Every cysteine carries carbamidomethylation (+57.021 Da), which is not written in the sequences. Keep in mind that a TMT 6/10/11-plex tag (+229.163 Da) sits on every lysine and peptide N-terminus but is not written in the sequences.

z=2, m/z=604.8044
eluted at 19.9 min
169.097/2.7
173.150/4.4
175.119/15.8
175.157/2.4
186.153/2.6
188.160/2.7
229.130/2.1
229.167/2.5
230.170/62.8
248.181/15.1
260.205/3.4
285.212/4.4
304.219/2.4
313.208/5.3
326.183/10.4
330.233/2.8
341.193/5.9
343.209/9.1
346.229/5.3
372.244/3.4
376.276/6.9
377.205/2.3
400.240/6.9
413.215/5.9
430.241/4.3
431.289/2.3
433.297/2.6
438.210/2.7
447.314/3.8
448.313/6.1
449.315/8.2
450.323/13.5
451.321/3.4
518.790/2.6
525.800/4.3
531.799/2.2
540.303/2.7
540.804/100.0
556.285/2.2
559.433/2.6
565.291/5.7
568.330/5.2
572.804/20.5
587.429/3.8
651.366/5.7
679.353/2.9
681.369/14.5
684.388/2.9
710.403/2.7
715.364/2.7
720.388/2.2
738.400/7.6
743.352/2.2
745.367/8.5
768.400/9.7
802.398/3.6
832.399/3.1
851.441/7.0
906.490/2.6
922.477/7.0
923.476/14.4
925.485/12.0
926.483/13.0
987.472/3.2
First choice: M(+15.99)SPAM(+15.99)SPAR
Estimated probability: 90%
Mods: oxidation on M1 and oxidation on M5 | Monoisotopic mass: 1207.5892 Da | Bond coverage: 5 of 8 | Protein match: Titin (Ttn, A2ASS6) | Protein positions: 1419-1427 | Species: Mus musculus | Residues whose order the peaks leave open: P3-M5, P7-A8
Interpreted peaks: 175.119 = y(1)+; 229.130 = y(2)-NH3+; 230.170 = whole tag; 326.183 = y(3)-NH3+; 343.209 = y(3)+; 377.205 = b(1)+; 400.240 = b(2)-CH4SO+; 413.215 = y(4)-NH3+; 430.241 = y(4)+; 568.330 = b(4)-CH4SO+; 572.804 = parent-CH4SO++; 681.369 = y(7)-CH4SO+; 715.364 = b(5)-CH4SO+; 745.367 = y(7)+; 768.400 = y(8)-CH4SO+; 802.398 = b(6)-CH4SO+; 832.399 = y(8)+

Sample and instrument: The specimen is from Mus musculus. The sample: material: skeletal muscle. Protein cleavage by trypsin. Measurements were performed with Q Exactive HF as the instrument.